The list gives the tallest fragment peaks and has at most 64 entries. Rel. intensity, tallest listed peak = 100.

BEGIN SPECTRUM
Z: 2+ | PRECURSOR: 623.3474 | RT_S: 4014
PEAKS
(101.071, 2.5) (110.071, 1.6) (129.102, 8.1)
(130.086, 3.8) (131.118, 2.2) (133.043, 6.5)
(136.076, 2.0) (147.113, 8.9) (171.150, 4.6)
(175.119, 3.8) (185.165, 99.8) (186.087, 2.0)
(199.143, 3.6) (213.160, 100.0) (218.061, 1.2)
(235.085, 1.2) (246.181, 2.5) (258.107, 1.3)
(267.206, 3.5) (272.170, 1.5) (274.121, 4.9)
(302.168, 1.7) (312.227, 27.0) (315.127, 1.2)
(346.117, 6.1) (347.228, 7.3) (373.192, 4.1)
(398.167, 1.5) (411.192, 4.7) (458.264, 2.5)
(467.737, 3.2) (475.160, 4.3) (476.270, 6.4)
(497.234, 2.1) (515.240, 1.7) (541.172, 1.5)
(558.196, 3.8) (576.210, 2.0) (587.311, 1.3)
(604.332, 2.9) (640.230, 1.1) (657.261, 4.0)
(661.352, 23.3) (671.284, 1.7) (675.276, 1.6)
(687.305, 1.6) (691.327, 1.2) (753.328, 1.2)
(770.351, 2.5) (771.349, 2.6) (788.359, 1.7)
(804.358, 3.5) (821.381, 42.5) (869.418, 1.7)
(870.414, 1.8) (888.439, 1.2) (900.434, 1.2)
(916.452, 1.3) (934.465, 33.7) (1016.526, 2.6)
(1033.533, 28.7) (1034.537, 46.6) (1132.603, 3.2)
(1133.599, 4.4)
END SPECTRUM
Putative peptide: IVVLC(+57.02)GQETVK
Confidence: confident
Modifications: carbamidomethylation on C5
Formula: C54H96N14O17S
Precursor error: +0.3 ppm
Intensity explained: 81%
Cleavages seen: 10 of 10
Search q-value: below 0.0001
Protein: Cytochrome P450 2A4 (Cyp2a4, P15392)
Protein positions: 78-88
Taxon: Mus musculus
Stretches of unproven order: none
Marked peaks:
101.07	immonium Q
129.10	y1-H2O+
130.09	y1-NH3+
133.04	immonium C(cam)
147.11	y1+
171.15	int VV-CO
185.17	a2+
186.09	int GQ
199.14	int VV
213.16	b2+
218.06	int C(+57.02)G
246.18	y2+
258.11	int QE
274.12	int LC(+57.02)
312.23	b3+
315.13	int GQE
346.12	int C(+57.02)GQ
347.23	y3+
373.19	int VLC(+57.02)
411.19	y7++
458.26	y4-H2O+
467.74	y8++
475.16	int C(+57.02)GQE
476.27	y4+
604.33	y5+
661.35	y6+
804.36	y7-NH3+
821.38	y7+
916.45	y8-H2O+
934.47	y8+
1033.53	y9+
1132.60	y10+
1133.60	y10+ isotope

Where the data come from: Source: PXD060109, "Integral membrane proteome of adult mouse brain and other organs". In terms of species, the sample is from Mus musculus. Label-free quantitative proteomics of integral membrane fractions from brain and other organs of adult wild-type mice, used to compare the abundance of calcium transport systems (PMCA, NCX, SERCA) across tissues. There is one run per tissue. Experimental condition: genotype: wild type; material: kidney; extract: integral membrane fraction (carbonate-extracted); time: adult. The digest was prepared with trypsin.